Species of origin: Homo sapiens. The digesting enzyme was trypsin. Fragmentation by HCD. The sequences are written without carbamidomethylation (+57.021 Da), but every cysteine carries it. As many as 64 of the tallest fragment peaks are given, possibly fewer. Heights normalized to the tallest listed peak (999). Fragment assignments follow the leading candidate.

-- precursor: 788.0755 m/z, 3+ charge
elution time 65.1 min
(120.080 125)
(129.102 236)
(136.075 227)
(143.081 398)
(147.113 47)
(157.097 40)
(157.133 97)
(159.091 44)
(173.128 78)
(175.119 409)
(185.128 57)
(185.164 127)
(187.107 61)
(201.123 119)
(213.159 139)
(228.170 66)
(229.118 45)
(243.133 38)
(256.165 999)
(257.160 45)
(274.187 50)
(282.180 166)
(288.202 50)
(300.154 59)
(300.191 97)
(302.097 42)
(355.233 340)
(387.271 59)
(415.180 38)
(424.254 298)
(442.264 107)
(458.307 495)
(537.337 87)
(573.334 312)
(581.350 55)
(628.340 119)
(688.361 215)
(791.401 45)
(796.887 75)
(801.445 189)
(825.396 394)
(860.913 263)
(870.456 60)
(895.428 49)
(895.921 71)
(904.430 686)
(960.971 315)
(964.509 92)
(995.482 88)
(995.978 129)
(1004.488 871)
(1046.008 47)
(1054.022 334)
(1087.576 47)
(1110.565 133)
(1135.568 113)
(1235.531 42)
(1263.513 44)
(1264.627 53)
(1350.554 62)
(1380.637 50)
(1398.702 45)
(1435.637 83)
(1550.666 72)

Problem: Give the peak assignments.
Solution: 175.119 -> y1 +R; 274.187 -> y2 +V; 387.271 -> y3 +L; 458.307 -> y4 +A; 573.334 -> y5 +D; 688.361 -> y6 +D; 801.445 -> y7 +L; 964.509 -> y8 +Y; 1135.568 -> y10 +GN; 796.887 -> y14++; 825.396 -> y15++ +G; 860.913 -> y16++ +A; 904.430 -> y17++ +S; 960.971 -> y18++ +L; 1004.488 -> y19++ +S; 1054.022 -> y20++ +V; 1110.565 -> y21++ +L; 143.081 -> b1 +[Carbamyl]-V; 256.165 -> b2 +L; 355.233 -> b3 +V; 442.264 -> b4 +S; 1398.702 -> b14; 257.160 -> y2-NH3; 895.921 -> y17-NH3++; 995.482 -> y19-H2O++; 995.978 -> y19-NH3++; 424.254 -> b4-H2O; 537.337 -> b5-H2O; 228.170 -> a2; 157.133 -> internal-AL-CO; 173.128 -> internal-SL-CO; 185.128 -> internal-AL; 185.164 -> internal-LV-CO; 187.107 -> internal-VS; 201.123 -> internal-SL; 213.159 -> internal-LV; 229.118 -> internal-LD; 282.180 -> internal-LVS-H2O; 300.154 -> internal-DAL; 300.191 -> internal-LVS; 302.097 -> internal-DEG; 415.180 -> internal-LDDA; 136.075 -> Imm-Y

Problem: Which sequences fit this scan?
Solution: [Carbamyl]-VLVSLSAGGRDEGNYLDDALVR (confidence 99%)

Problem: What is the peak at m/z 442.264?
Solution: What appears at m/z 442.264 is b4, namely the first 4 residues (VLVS), charge 1+.

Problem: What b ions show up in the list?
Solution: b1, b2, b3, b4 and b14.

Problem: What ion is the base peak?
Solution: The identity of the m/z 256.165 peak is b2: the first 2 residues (VL), charge 1+.

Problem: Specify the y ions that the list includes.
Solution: y1, y2, y3, y4, y5, y6, y7, y8, y10, y14, y15, y16, y17, y18, y19, y20 and y21.